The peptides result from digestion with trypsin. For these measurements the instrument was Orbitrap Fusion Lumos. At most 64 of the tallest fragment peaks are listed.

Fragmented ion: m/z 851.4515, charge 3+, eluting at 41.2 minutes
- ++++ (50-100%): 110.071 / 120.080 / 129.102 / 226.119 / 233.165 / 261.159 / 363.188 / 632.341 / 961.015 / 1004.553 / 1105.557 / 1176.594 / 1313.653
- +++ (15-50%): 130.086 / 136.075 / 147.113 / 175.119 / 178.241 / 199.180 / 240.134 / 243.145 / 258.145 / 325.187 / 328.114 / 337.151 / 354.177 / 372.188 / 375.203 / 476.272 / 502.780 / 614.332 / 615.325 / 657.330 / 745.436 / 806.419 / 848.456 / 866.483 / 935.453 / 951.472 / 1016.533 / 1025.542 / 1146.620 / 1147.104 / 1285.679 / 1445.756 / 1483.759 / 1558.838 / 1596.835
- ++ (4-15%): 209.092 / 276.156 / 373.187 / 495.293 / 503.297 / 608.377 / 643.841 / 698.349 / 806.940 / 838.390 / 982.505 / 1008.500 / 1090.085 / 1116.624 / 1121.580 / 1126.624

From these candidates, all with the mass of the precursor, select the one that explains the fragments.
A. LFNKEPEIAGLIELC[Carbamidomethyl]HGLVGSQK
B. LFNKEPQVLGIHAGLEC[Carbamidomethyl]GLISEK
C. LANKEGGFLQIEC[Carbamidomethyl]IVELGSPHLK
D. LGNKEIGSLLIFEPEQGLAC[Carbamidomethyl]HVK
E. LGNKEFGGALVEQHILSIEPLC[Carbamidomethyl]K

B

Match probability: 0.90
Explained peaks: {"110.071": "immonium H", "120.080": "immonium F", "129.102": "y1-H2O", "130.086": "y1-NH3", "147.113": "y1", "226.119": "PQ internal", "233.165": "a2", "243.145": "NK internal", "258.145": "y2-H2O", "261.159": "b2", "276.156": "y2", "325.187": "PQV internal", "354.177": "NKE-H2O internal", "363.188": "y3", "372.188": "NKE internal", "375.203": "b3", "476.272": "y4", "495.293": "PQVLG internal", "503.297": "b4", "608.377": "PQVLGI internal", "614.332": "b5-H2O", "632.341": "b5", "657.330": "y12++", "848.456": "y16++", "935.453": "y8", "961.015": "y18++", "982.505": "b18++", "1016.533": "y19-H2O++", "1025.542": "y19++", "1105.557": "y10", "1126.624": "b10", "1176.594": "y11", "1313.653": "y12", "1483.759": "y14", "1596.835": "y15"}